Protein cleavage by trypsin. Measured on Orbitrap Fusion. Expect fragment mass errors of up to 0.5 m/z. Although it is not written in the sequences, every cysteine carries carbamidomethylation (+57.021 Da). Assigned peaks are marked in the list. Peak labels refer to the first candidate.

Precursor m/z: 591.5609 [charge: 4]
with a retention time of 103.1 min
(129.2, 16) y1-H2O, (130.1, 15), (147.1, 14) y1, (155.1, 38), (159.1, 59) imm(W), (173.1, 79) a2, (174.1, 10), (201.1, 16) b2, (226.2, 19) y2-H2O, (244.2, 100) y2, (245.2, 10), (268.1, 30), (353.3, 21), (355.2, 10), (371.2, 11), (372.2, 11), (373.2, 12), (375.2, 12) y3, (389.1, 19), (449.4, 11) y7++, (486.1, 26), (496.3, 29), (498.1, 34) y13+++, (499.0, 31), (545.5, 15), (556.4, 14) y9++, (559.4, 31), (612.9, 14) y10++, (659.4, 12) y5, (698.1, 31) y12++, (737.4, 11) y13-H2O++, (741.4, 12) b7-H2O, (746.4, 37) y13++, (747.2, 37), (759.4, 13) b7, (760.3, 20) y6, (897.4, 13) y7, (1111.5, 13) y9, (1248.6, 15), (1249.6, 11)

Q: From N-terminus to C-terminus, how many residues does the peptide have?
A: 21 residues in total.

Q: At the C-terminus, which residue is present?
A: Lysine (K)

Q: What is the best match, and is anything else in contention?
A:
* SIWSDLGLPGLIDVHTHFMPK: 99%

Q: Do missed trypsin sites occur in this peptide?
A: Count: 0.